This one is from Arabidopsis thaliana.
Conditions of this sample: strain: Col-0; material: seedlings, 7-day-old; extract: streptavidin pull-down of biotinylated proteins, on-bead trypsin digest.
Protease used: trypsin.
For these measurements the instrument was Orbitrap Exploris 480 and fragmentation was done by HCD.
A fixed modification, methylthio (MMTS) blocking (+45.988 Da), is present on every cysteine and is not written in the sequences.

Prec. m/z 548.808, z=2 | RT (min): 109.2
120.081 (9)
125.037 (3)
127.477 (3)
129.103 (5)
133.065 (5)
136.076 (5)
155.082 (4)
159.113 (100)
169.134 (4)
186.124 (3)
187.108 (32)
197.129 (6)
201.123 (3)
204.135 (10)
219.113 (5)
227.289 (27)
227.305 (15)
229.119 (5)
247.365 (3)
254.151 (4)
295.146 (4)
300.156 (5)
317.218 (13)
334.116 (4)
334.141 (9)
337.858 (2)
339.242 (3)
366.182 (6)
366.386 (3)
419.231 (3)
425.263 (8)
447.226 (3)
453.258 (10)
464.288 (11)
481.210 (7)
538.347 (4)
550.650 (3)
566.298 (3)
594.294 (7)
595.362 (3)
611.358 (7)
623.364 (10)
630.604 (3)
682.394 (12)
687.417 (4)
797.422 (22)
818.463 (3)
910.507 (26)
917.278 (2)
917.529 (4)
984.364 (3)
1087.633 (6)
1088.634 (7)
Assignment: SVLDAFFLGK, 99%
Modifications: none; Calculated monoisotopic mass: 1095.5964 Da; Cleavages seen: 7 of 9; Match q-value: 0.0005; Precursor neutral mass: 1095.601 Da; Residues whose order the peaks leave open: S1-V2, G9-K10
Peak identities: 159.113 [a(2)] | 187.108 [b(2)] | 910.507 [y(8)] | 797.422 [y(7)] | 317.218 [y(3)] | 682.394 [y(6)] | 464.288 [y(4)] | 204.135 [y(2)] | 120.081 [immonium F] | 334.141 [int DAF] | 481.210 [int DAFF] | 611.358 [y(5)] | 366.182 [int AFF] | 129.103 [y(1)-H2O] | 300.156 [int LDA] | 219.113 [int AF] | 229.119 [int LD] | 295.146 [int FF] | 447.226 [int LDAF] | 186.124 [y(2)-H2O] | 201.123 [int LD-CO]